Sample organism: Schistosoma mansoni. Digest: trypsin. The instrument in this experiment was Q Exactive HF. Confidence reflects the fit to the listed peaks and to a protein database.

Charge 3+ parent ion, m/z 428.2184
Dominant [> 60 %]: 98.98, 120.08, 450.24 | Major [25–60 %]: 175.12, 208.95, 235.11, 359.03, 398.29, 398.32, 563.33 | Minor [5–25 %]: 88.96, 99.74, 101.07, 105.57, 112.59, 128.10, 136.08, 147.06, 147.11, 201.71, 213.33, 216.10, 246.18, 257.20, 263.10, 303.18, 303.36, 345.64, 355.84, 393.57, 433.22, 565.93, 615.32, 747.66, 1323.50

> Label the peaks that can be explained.
y1+ +R 175.12; y2+ +Q 303.18; y3+ +F 450.24; y4+ +L 563.33; b2+ +DF 263.10; y3-NH3+ 433.22; a2+ 235.11; immonium Q 101.07; immonium F 120.08

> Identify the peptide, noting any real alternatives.
DFESQLLFQR
How sure: 99%

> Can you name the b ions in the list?
b2.

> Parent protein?
LTD domain-containing protein (A0A5K4FFR4), residues 352 to 361.